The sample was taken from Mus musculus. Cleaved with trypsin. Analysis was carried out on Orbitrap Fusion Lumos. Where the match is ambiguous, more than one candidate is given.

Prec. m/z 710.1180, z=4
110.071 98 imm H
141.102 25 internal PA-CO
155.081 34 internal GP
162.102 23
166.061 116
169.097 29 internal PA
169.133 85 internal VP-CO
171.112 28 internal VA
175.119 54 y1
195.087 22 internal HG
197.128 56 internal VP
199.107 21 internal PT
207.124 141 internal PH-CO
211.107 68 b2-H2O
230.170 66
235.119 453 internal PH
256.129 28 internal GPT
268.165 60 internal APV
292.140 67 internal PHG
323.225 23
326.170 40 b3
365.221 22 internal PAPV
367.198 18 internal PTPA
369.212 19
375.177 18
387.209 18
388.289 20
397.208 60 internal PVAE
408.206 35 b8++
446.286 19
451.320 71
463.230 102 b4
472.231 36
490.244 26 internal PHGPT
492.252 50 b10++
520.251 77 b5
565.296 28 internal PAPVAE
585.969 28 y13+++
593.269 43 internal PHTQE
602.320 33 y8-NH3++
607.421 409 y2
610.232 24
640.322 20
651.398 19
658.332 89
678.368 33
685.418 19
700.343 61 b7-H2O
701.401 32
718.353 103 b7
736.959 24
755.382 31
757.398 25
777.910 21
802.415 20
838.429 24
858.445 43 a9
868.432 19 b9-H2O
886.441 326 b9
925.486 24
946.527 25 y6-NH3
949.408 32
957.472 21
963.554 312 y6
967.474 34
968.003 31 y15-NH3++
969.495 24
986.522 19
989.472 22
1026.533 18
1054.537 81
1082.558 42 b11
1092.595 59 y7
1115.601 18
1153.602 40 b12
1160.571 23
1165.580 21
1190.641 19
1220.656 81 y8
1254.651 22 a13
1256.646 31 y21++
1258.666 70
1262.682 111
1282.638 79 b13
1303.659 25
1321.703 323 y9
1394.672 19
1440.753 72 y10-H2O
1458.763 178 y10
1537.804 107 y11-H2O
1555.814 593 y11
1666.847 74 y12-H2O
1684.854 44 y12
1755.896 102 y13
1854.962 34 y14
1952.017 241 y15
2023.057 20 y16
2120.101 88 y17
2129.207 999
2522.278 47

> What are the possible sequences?
(+42.01)-SVPHGPTPAPVAEPHTQEPGSDK(+304.21)R
Confidence: near certain, 99%

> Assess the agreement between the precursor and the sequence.
Theoretical m/z = 710.1180, thus error = 0.0 ppm.

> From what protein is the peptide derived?
Sphingosine-1-phosphate transporter MFSD2B (Mfsd2b, Q3T9M1), residues 2 to 25.

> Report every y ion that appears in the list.
y1, y2, y6, y7, y8, y9, y10, y11, y12, y13, y14, y15, y16, y17 and y21.